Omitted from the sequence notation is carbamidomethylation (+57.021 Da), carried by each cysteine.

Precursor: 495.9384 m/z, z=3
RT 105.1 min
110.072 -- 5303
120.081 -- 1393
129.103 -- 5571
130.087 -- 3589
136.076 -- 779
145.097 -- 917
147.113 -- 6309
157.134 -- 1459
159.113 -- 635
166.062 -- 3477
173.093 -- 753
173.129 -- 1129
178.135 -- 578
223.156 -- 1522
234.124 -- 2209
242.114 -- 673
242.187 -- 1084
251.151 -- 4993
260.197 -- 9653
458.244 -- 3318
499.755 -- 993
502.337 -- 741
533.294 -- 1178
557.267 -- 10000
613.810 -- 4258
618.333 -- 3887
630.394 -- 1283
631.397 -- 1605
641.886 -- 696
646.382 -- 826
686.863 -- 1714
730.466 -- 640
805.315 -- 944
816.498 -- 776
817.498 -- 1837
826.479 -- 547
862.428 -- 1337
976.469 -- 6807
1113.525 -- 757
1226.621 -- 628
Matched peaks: y2 (260.197) | y1 (147.113) | y1-H2O (129.103) | immonium H (110.072) | b2 (251.151) | b10^2 (613.810) | y10^2 (618.333) | y1-NH3 (130.087) | y11^3 (458.244) | y11^2 (686.863) | a2 (223.156) | immonium F (120.081) | y2-H2O (242.187) | b8^2 (499.755) | b10 (1226.621)
Matches: {"IHNCRLFGLDIK": "strong"}
Mods: only the fixed ones
Chemical formula: C66H108N20O17S
Theoretical neutral mass: 1484.7922 Da
Precursor error: +0.8 ppm
Intensity explained: 56%
Protein: Mitochondrial amidoxime reducing component 2 (Mtarc2, Q922Q1)
Position in protein: 145-156
Observed mass: 1484.793 Da
Residues the ladder does not order: N3-G8, L9-D10

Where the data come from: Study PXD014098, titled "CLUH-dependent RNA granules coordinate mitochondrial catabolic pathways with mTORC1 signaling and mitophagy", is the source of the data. Derived from Mus musculus. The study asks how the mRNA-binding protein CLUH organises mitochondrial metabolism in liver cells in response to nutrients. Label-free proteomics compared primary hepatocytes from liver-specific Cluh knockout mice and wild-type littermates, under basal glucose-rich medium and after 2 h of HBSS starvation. Sample conditions: material: primary hepatocytes; genotype: liver-specific Cluh knockout. Digested with trypsin. Fragmentation was carried out by HCD, with Q Exactive as the instrument.